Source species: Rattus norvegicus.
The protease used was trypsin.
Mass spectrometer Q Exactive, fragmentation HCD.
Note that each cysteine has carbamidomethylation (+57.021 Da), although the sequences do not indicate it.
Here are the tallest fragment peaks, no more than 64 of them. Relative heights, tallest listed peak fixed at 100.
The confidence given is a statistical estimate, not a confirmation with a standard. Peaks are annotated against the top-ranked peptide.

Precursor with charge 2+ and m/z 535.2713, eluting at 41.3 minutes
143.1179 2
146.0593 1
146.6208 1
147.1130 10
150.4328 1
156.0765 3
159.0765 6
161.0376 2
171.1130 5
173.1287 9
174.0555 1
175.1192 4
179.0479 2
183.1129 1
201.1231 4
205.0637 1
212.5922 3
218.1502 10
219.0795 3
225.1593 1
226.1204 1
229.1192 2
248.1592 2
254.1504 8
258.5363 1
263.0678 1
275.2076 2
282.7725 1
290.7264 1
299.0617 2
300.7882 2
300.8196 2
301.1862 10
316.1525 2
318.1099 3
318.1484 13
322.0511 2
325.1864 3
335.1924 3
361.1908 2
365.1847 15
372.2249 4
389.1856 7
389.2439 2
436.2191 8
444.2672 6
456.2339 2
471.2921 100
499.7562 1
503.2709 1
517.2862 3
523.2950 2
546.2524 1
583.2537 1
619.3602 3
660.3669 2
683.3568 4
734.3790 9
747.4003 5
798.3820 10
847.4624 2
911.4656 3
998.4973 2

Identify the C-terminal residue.
Lysine (K)

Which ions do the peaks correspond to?
147.1130 y1
275.2076 y2
683.3568 y5
798.3820 y6
911.4656 y7
456.2339 y7++
998.4973 y8
499.7562 y8++
159.0765 b2
372.2249 y3-NH3
619.3602 y5-CH4SO
734.3790 y6-CH4SO
847.4624 y7-CH4SO
254.1504 b3-H2O
503.2709 precursor-CH4SO++

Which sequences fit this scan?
{"ASLDM(+15.99)FNKK": "99%"}

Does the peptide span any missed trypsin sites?
Missed after K8; count 1.

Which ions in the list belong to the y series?
y1, y2, y5, y6, y7 and y8.

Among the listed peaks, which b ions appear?
b2.